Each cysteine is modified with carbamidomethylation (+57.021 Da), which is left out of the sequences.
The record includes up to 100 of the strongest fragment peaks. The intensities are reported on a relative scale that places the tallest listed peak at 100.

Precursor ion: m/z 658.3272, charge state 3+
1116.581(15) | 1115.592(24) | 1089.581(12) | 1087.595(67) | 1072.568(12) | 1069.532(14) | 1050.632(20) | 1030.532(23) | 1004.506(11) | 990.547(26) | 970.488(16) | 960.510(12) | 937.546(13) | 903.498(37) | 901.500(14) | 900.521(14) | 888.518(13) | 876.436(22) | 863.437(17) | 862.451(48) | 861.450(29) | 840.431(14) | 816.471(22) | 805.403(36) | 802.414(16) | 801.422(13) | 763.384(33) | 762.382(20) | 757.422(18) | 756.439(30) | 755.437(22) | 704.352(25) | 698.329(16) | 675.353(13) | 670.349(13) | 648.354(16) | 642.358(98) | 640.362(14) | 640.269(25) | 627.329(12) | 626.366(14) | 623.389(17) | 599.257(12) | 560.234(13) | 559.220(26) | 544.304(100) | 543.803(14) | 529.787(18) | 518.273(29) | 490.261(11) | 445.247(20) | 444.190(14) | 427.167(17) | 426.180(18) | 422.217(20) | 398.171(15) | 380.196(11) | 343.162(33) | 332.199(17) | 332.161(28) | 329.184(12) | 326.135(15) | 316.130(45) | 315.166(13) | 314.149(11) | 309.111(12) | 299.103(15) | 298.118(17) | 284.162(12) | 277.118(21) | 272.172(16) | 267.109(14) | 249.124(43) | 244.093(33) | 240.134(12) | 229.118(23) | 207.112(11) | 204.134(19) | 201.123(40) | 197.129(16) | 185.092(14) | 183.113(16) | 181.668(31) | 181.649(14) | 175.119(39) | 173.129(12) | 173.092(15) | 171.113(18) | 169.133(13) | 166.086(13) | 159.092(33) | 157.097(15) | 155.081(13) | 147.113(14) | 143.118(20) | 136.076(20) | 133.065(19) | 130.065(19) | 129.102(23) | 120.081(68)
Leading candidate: FEGAGHVVATQATWWQGK, 99%
Molecular formula: C91H129N25O25
Precursor mass error: +0.3 ppm
Explained intensity: 22%
From protein: Probable fatty acid synthase Fas (Fatty acid synthetase) (fas, P95029)
Taxon: Mycobacterium tuberculosis
Observed mass: 1971.960 Da
What each peak is:
147.113: y1
204.134: y2
332.199: y3
518.273: y4
704.352: y5
805.403: y6
876.436: y7
1004.506: y8
277.118: b2
599.257: b6
698.329: b7
129.102: y1-H2O
315.166: y3-NH3
840.431: y16-NH3++
316.130: b3-H2O
444.190: b5-H2O
249.124: a2
120.081: Imm-F
159.092: Imm-W

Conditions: In terms of species, the sample is from Mycobacterium tuberculosis H37Rv. enzyme=trypsin. Recorded on Orbitrap Eclipse.